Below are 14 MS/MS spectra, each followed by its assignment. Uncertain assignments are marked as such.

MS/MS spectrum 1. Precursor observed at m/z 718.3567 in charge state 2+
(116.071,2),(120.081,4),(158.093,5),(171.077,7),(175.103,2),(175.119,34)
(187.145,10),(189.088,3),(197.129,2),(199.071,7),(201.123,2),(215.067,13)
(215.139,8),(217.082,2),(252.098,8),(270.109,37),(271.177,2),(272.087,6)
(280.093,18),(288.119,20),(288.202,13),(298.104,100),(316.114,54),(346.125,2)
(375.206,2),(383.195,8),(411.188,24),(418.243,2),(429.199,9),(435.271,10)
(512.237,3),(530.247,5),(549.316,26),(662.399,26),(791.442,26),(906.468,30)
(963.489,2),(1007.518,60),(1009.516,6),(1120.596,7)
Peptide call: (fo)-ADTLTDEINFLR
Confidence: 85%
Modifications: formylation on the N-terminus
Mass error: -0.2 ppm
Share of listed intensity explained: 84%
Measured neutral mass: 1434.699 Da
Residues the ladder does not order: A1-D2
Explained peaks: b3-H2O+ 298.104, y8+ 1007.518, b3+ 316.114, y1+ 175.119, y7+ 906.468, y5+ 662.399, y6+ 791.442, y4+ 549.316, b4-H2O+ 411.188, a3+ 288.119, b2+ 215.067, y2+ 288.202, y3+ 435.271, internal TL-CO 187.145, b4+ 429.199, internal TL 215.139, y9+ 1120.596, internal DT-H2O 199.071, b5+ 530.247, y1-NH3+ 158.093, F immonium 120.081, internal DT-CO 189.088, b5-H2O+ 512.237, y2-NH3+ 271.177, internal TL-H2O 197.129, internal DT 217.082, internal TDE 346.125, y3-NH3+ 418.243, internal INF 375.206

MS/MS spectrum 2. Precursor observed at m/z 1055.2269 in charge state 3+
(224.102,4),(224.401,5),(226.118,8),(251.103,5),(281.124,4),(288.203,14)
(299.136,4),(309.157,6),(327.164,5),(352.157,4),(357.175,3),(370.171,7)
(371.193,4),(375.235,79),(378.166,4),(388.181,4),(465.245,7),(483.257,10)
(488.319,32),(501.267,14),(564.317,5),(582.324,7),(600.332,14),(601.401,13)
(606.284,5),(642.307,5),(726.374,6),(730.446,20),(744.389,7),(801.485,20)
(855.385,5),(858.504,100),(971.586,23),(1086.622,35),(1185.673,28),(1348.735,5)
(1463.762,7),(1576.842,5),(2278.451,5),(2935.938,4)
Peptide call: GASTALVGSPQTISDSILDYVDLGAELISIR as its M+2 isotope
Confidence: 98%
Modifications: none
Share of listed intensity explained: 90%
Protein: Luciferase-like domain-containing protein (SMACR_04110, A0A8S8ZDT1)
Measured neutral mass: 3162.659 Da (M+2 peak)
Residues the ladder does not order: G1-A5, G8-S9, P10-I17, I30-R31
Explained peaks: y8+ 858.504, y3+ 375.235, y10+ 1086.622, y4+ 488.319, y11+ 1185.673, y9+ 971.586, y7+ 801.485, y6+ 730.446, y2+ 288.203, b6+ 501.267, b7+ 600.332, y5+ 601.401, b6-H2O+ 483.257, internal PQ 226.118, b7-H2O+ 582.324, b5-H2O+ 370.171, b9+ 744.389, y13+ 1463.762, b9-H2O+ 726.374, internal PQT-H2O 309.157, y12+ 1348.735, internal PQT 327.164, y14+ 1576.842, internal PQTISD 642.307, b4-H2O+ 299.136, b5+ 388.181, internal DYV 378.166, internal LGAE 371.193, internal DLGA 357.175

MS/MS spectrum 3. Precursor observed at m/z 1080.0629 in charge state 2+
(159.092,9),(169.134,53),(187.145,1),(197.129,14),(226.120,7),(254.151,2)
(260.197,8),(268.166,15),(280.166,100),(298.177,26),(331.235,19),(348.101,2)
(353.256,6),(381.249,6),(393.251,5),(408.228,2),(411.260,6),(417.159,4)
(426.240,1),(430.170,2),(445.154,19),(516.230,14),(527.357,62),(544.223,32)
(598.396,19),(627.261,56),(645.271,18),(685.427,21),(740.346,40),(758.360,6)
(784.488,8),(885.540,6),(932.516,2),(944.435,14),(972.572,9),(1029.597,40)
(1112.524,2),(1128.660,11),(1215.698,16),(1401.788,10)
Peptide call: C(pyrocam)GFPVTLWSVGSTVSAPVALK
Confidence: 70%
Measured neutral mass: 2158.111 Da
Explained peaks: internal PVT-H2O 280.166, y5+ 527.357, b6-H2O+ 627.261, internal PV-CO 169.134, b7-H2O+ 740.346, y11+ 1029.597, b5+ 544.223, internal PVT 298.177, y7+ 685.427, y6+ 598.396, b4+ 445.154, y3+ 331.235, b6+ 645.271, y13+ 1215.698, internal APV 268.166, a5+ 516.230, b8+ 944.435, internal PV 197.129, y12+ 1128.660, y14+ 1401.788, y10+ 972.572, W immonium 159.092, y2+ 260.197, y8+ 784.488, b7+ 758.360, internal PVAL 381.249, y9+ 885.540, internal PVTL 411.260, a4+ 417.159, b3+ 348.101, b10-H2O+ 1112.524

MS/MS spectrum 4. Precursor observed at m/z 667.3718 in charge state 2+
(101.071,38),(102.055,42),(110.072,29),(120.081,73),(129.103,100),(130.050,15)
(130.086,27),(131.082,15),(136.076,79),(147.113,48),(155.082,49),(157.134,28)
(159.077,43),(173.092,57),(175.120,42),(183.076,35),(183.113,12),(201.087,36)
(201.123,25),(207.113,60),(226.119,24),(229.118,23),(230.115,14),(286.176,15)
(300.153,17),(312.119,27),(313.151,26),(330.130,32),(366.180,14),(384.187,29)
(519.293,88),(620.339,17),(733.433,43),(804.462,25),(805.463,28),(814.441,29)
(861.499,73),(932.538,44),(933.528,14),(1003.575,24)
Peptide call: EAEVVALTPFQK as its M+2 isotope
Confidence: 90%
Modifications: none
Share of listed intensity explained: 47%
Protein: NAD(P) transhydrogenase, mitochondrial (SMACR_03203, A0A8S9A1A7)
Measured neutral mass: 1332.729 Da (M+2 peak)
Residues the ladder does not order: E1-A2, A6-L7, P9-Q11
Explained peaks: y1-H2O+ 129.103, y4+ 519.293, F immonium 120.081, a2+ 173.092, y1+ 147.113, a1+ 102.055, Q immonium 101.071, b2+ 201.087, b2-H2O+ 183.076, b3+ 330.130, y7+ 13C 805.463, y1-NH3+ 130.086, b3-H2O+ 312.119, y7+ 804.462, y5+ 620.339, internal ALT 286.176

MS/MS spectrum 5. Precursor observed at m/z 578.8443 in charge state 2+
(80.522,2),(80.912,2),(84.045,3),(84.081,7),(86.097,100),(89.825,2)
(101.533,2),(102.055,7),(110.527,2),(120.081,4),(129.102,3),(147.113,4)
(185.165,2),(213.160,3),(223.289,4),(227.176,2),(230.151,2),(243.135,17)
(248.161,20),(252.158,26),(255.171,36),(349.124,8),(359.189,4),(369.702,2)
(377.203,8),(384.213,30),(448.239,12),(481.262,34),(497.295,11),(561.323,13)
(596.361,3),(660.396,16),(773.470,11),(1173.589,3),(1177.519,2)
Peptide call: (fo)-ILELVLAETK
Confidence: 90%
Modifications: formylation on the N-terminus
Mass error: -0.9 ppm
Share of listed intensity explained: 77%
Protein: AAA+ ATPase domain-containing protein (SMACR_01825, A0A8S9A5U2)
Measured neutral mass: 1155.674 Da
Residues the ladder does not order: I1-L2
Explained peaks: L/I immonium 86.097, b2+ 255.171, b3+ 384.213, y2+ 248.161, internal LE 243.135, y6+ 660.396, y5+ 561.323, y4+ 448.239, y7+ 773.470, b4+ 497.295, y3+ 377.203, E immonium 102.055, K-NH3 immonium 84.081, y1+ 147.113, y3-H2O+ 359.189, y1-H2O+ 129.102, internal LV 213.160, b5+ 596.361, E-H2O immonium 84.045, a2+ 227.176, internal LV-CO 185.165, y2-H2O+ 230.151

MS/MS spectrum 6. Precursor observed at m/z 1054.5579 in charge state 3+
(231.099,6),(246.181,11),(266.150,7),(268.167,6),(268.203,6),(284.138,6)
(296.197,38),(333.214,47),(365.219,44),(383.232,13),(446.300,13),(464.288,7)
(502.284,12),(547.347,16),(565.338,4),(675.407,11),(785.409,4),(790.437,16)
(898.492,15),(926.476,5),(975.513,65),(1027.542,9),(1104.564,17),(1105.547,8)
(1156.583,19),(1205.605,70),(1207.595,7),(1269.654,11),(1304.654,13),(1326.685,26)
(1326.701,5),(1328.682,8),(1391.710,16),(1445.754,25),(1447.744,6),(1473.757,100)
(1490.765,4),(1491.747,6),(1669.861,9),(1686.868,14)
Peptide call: TIMRPWIEELGFPVVSVTEGQDQTLSVK as its M+2 isotope
Confidence: 99%
Modifications: none
Share of listed intensity explained: 83%
Protein: Leukotriene A-4 hydrolase homolog (SMACR_09169, A0A8S9A0X3)
Measured neutral mass: 3160.652 Da (M+2 peak)
Residues the ladder does not order: T1-R4, P5-W6, P13-V14, G20-Q21, V27-K28
Explained peaks: b12+ 1473.757, y11+ 1205.605, y9+ 975.513, y3+ 333.214, internal PVV 296.197, b11+ 1326.685, a12+ 1445.754, b9+ 1156.583, y10+ 1104.564, y13+ 1391.710, y7+ 790.437, y5+ 547.347, b7+ 898.492, y16+ 1686.868, y12+ 1304.654, internal PVVS 383.232, y4+ 446.300, b4+ 502.284, y6+ 675.407, y2+ 246.181, b10+ 1269.654, b8+ 1027.542, b14+ 1669.861, internal TE 231.099, internal PW 284.138, b6+ 785.409, y14+ 1490.765

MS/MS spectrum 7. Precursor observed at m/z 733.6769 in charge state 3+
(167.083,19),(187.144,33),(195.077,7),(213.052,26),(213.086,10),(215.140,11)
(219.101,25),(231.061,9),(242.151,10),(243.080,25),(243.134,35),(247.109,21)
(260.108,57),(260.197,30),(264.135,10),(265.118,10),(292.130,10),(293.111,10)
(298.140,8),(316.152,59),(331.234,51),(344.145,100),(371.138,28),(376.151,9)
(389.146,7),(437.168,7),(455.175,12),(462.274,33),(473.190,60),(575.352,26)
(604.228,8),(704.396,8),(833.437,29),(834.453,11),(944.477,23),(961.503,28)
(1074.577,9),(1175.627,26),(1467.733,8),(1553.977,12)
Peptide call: (fo)-SDLEMQYETLQEELMALK
Confidence: 85%
Modifications: formylation on the N-terminus
Mass error: -1.6 ppm
Share of listed intensity explained: 83%
Protein: Keratin, type I cytoskeletal 9 (KRT9, P35527)
Measured neutral mass: 2198.009 Da
Residues the ladder does not order: S1-D2, Y7-E8, L17-K18
Explained peaks: b3+ 344.145, b4+ 473.190, a3+ 316.152, internal MQ 260.108, y3+ 331.234, internal LE 243.134, y4+ 462.274, internal TL-CO 187.144, y2+ 260.197, y7+ 833.437, internal EMQ-H2O 371.138, y8+ 961.503, y10+ 1175.627, y5+ 575.352, b2-H2O+ 213.052, y8-NH3+ 944.477, b4-H2O+ 455.175, internal TL 215.140, internal QY 292.130, internal QY-CO 264.135, internal YE-CO 265.118, internal YE 293.111, internal LQ 242.151, b2+ 231.061, y9+ 1074.577, y12+ 1467.733, y6+ 704.396, b5+ 604.228, internal EMQ 389.146

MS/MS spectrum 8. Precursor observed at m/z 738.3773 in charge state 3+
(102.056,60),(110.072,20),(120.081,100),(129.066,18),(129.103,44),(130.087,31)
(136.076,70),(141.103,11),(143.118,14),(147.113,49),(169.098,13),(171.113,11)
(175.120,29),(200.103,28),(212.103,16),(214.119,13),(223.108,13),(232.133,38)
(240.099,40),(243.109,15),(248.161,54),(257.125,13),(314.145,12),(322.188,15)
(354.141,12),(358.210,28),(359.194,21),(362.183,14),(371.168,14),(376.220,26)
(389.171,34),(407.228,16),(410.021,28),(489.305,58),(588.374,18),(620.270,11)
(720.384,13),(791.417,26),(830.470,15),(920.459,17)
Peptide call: AQNVALFGLESYEAAQQAFR
Confidence: 75%
Measured neutral mass: 2212.110 Da
Explained peaks: F immonium 120.081, Y immonium 136.076, E immonium 102.056, y1+ 175.120, b2+ 200.103, y7+ 791.417, y8+ 920.459, y2+ 322.188, y6+ 720.384, b3+ 314.145

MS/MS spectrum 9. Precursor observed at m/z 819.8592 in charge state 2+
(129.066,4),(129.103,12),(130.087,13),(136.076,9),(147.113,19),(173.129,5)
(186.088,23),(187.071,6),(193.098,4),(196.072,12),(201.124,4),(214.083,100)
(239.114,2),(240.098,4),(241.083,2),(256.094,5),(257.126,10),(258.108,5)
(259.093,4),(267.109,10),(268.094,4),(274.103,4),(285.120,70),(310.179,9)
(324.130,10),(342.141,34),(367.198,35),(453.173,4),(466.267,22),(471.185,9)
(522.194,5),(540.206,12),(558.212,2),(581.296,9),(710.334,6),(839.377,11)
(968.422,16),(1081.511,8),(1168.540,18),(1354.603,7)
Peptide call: (fo)-NAAGESLEEEDVGYK
Confidence: 75%
Measured neutral mass: 1637.704 Da
Explained peaks: b2+ 214.083, b3+ 285.120, y3+ 367.198, b4+ 342.141, a2+ 186.088, y4+ 466.267, y1+ 147.113, y10+ 1168.540, y8+ 968.422, y1-NH3+ 130.087, b6-H2O+ 540.206, y1-H2O+ 129.103, b2-H2O+ 196.072, y7+ 839.377, b3-H2O+ 267.109, b4-H2O+ 324.130, a3+ 257.126, b5+ 471.185, Y immonium 136.076, y5+ 581.296, y2+ 310.179, y9+ 1081.511, y12+ 1354.603, internal GE 187.071, y6+ 710.334, internal AGE 258.108, internal GES-H2O 256.094, internal SL-CO 173.129, b5-H2O+ 453.173, internal AGE-H2O 240.098, b3-NH3+ 268.094, internal GES 274.103, internal SL 201.124, internal EE 259.093, internal AG 129.066, b6+ 558.212, internal EE-H2O 241.083

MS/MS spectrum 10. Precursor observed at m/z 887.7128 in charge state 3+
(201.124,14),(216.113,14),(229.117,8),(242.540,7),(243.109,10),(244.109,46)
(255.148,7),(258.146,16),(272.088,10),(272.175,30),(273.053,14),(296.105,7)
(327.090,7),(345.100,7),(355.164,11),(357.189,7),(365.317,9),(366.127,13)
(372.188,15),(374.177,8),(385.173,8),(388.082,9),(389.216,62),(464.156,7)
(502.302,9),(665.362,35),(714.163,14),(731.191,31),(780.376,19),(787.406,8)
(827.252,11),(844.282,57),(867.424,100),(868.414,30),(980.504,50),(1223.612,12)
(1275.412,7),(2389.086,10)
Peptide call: C(pyrocam)EDDNNLC(cam)YSALGWISDYLNQK
Confidence: 75%
Measured neutral mass: 2660.117 Da
Explained peaks: y7+ 867.424, y3+ 389.216, b7+ 844.282, y8+ 980.504, internal GW 244.109, y5+ 665.362, b6+ 731.191, y2-NH3+ 258.146, y3-NH3+ 372.188, internal IS 201.124, b6-NH3+ 714.163, b2+ 273.053, internal GW-CO 216.113, y10+ 1223.612, b7-NH3+ 827.252, internal NQ 243.109, y20+ 2389.086, b3+ 388.082, y4+ 502.302

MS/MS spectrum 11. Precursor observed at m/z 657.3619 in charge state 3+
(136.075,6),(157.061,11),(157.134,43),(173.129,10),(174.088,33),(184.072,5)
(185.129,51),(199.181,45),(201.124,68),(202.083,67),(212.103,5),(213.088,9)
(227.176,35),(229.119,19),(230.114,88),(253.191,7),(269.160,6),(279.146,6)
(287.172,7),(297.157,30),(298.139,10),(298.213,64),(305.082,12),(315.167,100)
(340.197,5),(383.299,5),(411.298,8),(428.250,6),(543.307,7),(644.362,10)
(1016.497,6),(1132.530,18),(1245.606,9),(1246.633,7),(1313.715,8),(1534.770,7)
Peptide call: NSLILAILDEYRPNKPN
Confidence: 90%
Modifications: none
Mass error: +0.3 ppm
Share of listed intensity explained: 89%
Protein: Biotin carboxylase (SMACR_09567, A0A8S8ZG96)
Measured neutral mass: 1969.064 Da
Residues the ladder does not order: N1-S2, L5-I7, D9-K15, P16-N17
Explained peaks: b3+ 315.167, y2+ 230.114, internal SL 201.124, b2+ 202.083, internal ILA 298.213, internal LA 185.129, internal LI-CO 199.181, internal LA-CO 157.134, internal LI 227.176, a2+ 174.088, b3-H2O+ 297.157, internal LD 229.119, y9+ 1132.530, b3-NH3+ 298.139, internal SL-CO 173.129, y2-NH3+ 213.088, y10+ 1245.606, internal LILA 411.298, a3+ 287.172, Y immonium 136.075, b4+ 428.250, y2-H2O+ 212.103, b2-H2O+ 184.072, y3-H2O+ 340.197

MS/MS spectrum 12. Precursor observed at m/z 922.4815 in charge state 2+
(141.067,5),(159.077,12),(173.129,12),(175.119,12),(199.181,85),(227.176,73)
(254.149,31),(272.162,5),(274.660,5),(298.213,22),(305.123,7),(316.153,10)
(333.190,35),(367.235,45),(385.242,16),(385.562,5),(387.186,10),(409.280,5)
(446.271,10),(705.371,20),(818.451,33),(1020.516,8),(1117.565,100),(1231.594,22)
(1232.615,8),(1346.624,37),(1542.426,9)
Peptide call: IIASIDNPSDIC(cam)VISAR
Confidence: 99%
Modifications: carbamidomethylation on C12
Mass error: -1.4 ppm
Share of listed intensity explained: 91%
Protein: Small ribosomal subunit protein uS2 (RPS0, A0A8S8ZKC6)
Measured neutral mass: 1842.948 Da
Residues the ladder does not order: S9-D10, C12-V13, S15-A16
Explained peaks: y10+ 1117.565, a2+ 199.181, b2+ 227.176, b4-H2O+ 367.235, y12+ 1346.624, y3+ 333.190, y7+ 818.451, internal IAS-H2O 254.149, y11+ 1231.594, b3+ 298.213, y6+ 705.371, b4+ 385.242, internal AS 159.077, y1+ 175.119, y4+ 446.271, internal ASID 387.186, y9+ 1020.516, internal IAS 272.162, internal AS-H2O 141.067

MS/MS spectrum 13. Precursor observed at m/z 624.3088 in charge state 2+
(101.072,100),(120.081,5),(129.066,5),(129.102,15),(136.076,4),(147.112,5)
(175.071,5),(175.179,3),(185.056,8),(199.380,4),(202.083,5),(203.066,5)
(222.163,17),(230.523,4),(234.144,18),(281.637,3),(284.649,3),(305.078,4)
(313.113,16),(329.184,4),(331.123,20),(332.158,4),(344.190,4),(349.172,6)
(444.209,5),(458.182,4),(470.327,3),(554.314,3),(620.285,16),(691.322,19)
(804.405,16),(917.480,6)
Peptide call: DSQILAN(deam)GVDSK
Confidence: 95%
Modifications: deamidation on N7
Mass error: -0.9 ppm
Share of listed intensity explained: 77%
Protein: 40S ribosomal protein S18 (SMACR_01909, A0A8S8ZZK7)
Measured neutral mass: 1246.603 Da
Residues the ladder does not order: D1-S2, N7-V9
Explained peaks: Q immonium 101.072, b3+ 331.123, y7+ 691.322, y2+ 234.144, b3-H2O+ 313.113, y8+ 804.405, y6+ 620.285, y1-H2O+ 129.102, b2-H2O+ 185.056, y3+ 349.172, y9+ 917.480, b2+ 203.066, y1+ 147.112, a2+ 175.071, b4+ 444.209

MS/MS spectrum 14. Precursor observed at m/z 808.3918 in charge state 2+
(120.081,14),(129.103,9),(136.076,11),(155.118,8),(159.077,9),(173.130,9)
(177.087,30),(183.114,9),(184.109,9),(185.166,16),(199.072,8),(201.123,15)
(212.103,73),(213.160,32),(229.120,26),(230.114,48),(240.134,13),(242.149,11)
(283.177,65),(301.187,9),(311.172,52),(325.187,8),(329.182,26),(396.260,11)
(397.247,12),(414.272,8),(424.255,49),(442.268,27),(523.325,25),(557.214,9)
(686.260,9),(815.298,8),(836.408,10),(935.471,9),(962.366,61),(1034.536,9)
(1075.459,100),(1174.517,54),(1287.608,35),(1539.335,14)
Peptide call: AGTVLVLFEETQESA with a sodium ion in place of a proton (+21.982 Da); the site is not settled
Confidence: 90%
Protein: Uncharacterized protein (SMACR_01282, A0A8S8ZXI4)
Measured neutral mass: 1614.769 Da
Explained peaks: y9+ 1075.459, b3-H2O+ 212.103, y8+ 962.366, y10+ 1174.517, b4-H2O+ 311.172, b5-H2O+ 424.255, b3+ 230.114, y11+ 1287.608, internal VL 213.160, y2+ 177.087, b5+ 442.268, b4+ 329.182, b6-H2O+ 523.325, internal VL-CO 185.166, internal TV 201.123, F immonium 120.081, y2-H2O+ 159.077, y5+ 557.214, y6+ 686.260, internal TV-H2O 183.114, internal TV-CO 173.130, a4+ 301.187, y7+ 815.298, a5+ 414.272

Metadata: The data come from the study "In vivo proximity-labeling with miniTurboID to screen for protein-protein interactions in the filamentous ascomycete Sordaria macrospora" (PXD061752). The origin of the sample is Sordaria macrospora. Proximity labeling (BioID) with a smaller miniTurboID biotin ligase was tested in the filamentous fungus Sordaria macrospora, using the STRIPAK interactor SCI1 as bait. Strains expressing SCI1-TurboID, SCI1-miniTurboID (complementing a sci1 deletion) or free TurboID (control) were grown in three biological replicates, and biotinylated proteins were enriched and identified by label-free LC-MS. Enzyme used for proteolysis: trypsin. Recorded on Q Exactive HF. These are deconvoluted peaks, so an ion of higher charge, the precursor included, can appear at its 1+ m/z.